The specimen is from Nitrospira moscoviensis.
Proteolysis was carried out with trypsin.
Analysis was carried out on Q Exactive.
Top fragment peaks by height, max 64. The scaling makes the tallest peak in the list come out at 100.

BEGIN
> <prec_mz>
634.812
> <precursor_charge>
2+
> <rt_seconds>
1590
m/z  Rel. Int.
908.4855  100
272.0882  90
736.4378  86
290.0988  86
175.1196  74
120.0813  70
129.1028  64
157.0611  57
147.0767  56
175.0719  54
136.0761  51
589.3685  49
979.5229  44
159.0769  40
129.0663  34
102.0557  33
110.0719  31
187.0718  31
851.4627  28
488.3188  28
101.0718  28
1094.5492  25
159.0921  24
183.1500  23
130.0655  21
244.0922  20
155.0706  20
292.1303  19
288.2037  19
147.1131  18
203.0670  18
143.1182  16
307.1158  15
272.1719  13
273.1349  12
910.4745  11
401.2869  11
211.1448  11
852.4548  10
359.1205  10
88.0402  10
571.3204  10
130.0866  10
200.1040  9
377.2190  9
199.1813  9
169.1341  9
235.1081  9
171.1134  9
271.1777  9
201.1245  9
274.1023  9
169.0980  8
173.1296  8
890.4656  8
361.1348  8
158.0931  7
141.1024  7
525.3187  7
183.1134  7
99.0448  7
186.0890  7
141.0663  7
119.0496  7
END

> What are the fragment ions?
y8 (908.4855), b3-H2O (272.0882), y6 (736.4378), b3 (290.0988), y1 (175.1196), immonium F (120.0813), b2-H2O (157.0611), a2 (147.0767), b2 (175.0719), y5 (589.3685), y9 (979.5229), internal DA-CO (159.0769), internal AG (129.0663), internal DA (187.0718), y7 (851.4627), y4 (488.3188), internal AG-CO (101.0718), y10 (1094.5492), internal DAG (244.0922), y2 (288.2037), internal SD (203.0670), y3 (401.2869), internal DAGD (359.1205), immonium D (88.0402), y2-NH3 (271.1777), internal SL (201.1245), internal SDA (274.1023), internal SL-CO (173.1296), b4 (361.1348), y1-NH3 (158.0931), internal SL-H2O (183.1134)

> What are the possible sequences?
- SSDAGDFTSLIR [secure, 99%]

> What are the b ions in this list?
b2, b3 and b4.

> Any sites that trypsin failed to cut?
No missed cleavages.

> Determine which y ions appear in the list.
y1, y2, y3, y4, y5, y6, y7, y8, y9 and y10.

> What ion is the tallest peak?
The peak at m/z 908.4855 is y8: the last 8 residues (GDFTSLIR), charge 1+.